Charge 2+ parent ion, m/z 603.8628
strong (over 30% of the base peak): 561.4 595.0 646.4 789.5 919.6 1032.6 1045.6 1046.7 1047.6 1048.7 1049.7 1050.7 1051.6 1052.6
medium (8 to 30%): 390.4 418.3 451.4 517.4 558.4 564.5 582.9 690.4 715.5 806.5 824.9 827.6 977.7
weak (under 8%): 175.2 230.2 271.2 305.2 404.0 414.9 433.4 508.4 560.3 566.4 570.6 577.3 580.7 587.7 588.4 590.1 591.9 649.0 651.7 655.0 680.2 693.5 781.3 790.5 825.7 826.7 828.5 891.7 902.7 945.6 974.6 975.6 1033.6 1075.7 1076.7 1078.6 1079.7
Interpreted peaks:
175.2: y1
271.2: y2-NH3
390.4: a1
418.3: b1
517.4: b2
561.4: y4
595.0: p-H2O++
646.4: b3
690.4: y5
789.5: y6
790.5: y6 isotope
806.5: b4
891.7: a5
919.6: b5
1032.6: b6
1033.6: b6 isotope
Peptide call: (tmtpro)-LVEC(cam)LLR
P(correct): 99%
Elemental formula: C47[13C]7H96N12[15N]2O14S | Mass error: -1.3 ppm | Share of listed intensity explained: 31% | Backbone bonds with an ion: 6 of 6 | Source protein: Antiviral innate immune response receptor RIG-I (RIGI, O95786) | Residues whose order the peaks leave open: none

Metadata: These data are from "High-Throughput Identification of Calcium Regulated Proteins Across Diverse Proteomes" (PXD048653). This one is from Homo sapiens. HEK293T lysate mixed with EGTA, CaCl2, MgCl2 or both, heated 42-62 °C, soluble fraction collected; reduced, alkylated, SP3 cleanup, LysC/trypsin digestion, TMTpro labelling, fractionation; Orbitrap Eclipse LC-MS/MS. For digestion, trypsin was used. Fragment spectra were generated by CID and measured on Orbitrap Eclipse. Low-resolution MS/MS; allow 0.5 m/z on fragment masses.